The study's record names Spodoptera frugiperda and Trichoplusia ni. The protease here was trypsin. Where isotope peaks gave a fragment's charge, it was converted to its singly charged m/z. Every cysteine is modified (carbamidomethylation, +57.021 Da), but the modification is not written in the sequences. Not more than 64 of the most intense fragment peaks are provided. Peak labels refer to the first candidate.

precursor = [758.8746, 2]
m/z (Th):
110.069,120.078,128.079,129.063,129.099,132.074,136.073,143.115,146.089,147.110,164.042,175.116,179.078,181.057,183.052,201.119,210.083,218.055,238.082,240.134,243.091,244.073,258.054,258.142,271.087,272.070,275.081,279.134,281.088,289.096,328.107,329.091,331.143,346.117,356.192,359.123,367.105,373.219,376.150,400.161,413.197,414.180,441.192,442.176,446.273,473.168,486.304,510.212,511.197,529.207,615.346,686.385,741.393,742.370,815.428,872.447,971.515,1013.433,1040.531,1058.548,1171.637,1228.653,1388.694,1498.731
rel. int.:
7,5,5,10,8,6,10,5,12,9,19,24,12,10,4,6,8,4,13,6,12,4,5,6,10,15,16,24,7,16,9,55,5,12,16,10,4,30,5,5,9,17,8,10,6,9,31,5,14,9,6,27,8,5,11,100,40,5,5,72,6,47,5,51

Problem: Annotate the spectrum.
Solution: 271.087 b2-H2O+, 272.070 b2-NH3+, 289.096 b2+, 328.107 b3-H2O+, 329.091 b3-NH3+, 331.143 int. CGL, 346.117 b3+, 356.192 y3-NH3+, 373.219 y3+, 441.192 b4-H2O+, 442.176 b4-NH3+, 486.304 y4+, 529.207 b5-NH3+, 615.346 y5+, 686.385 y6+, 815.428 y7+, 872.447 y8+, 971.515 y9+, 1013.433 b10-H2O+, 1040.531 y10-H2O+, 1058.548 y10+, 1171.637 y11+, 1228.653 y12+, 1388.694 y13+

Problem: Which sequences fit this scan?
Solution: QCGLSVGEAELPTR
How sure: high
Competing matches: -

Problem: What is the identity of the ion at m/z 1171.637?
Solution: The peak at m/z 1171.637 is assigned to y11+, which represents the last 11 residues (LSVGEAELPTR), charge 1+.

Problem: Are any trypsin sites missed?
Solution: No missed cleavages.